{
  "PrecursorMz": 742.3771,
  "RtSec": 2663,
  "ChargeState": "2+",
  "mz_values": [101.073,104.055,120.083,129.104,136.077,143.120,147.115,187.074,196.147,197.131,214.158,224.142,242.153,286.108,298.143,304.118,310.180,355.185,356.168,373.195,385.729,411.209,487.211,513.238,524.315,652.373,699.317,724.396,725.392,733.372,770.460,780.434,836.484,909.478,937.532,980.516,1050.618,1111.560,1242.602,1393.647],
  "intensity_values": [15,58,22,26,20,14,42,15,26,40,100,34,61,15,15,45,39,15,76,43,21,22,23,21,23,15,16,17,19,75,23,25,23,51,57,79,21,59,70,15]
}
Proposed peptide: QLMMAEQQTLYK
Posterior probability: 0.99
Next best: nothing close
PTMs: none
Precursor mass error: +12.5 ppm
Cleavages seen: 9 of 11
Observed mass: 1482.740 Da
Order not fixed by the main ion series: Q1-L2, T9-L10
Peak annotations: 214.158 a2 | 980.516 y8 | 356.168 b3-NH3 | 733.372 precursor-H2O++ | 1242.602 y10 | 242.153 b2 | 1111.560 y9 | 104.055 immonium M | 909.478 y7 | 373.195 b3 | 147.115 y1 | 310.180 y2 | 224.142 b2-H2O | 129.104 y1-H2O | 780.434 y6 | 524.315 y4 | 487.211 b4-NH3 | 136.077 immonium Y | 101.073 a1 | 355.185 b3-H2O | 652.373 y5

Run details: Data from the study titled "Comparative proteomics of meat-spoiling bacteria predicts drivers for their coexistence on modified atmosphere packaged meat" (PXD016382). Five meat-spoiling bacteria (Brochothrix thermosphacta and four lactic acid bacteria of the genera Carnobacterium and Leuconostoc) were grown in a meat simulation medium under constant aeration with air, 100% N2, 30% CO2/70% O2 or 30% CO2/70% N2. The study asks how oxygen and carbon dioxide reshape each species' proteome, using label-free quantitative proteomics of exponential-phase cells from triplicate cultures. The sample: material: bacterial cells; medium: meat simulation medium; time: exponential growth phase. Cleavage enzyme: trypsin. MS/MS on Q Exactive HF-X, fragmentation by HCD.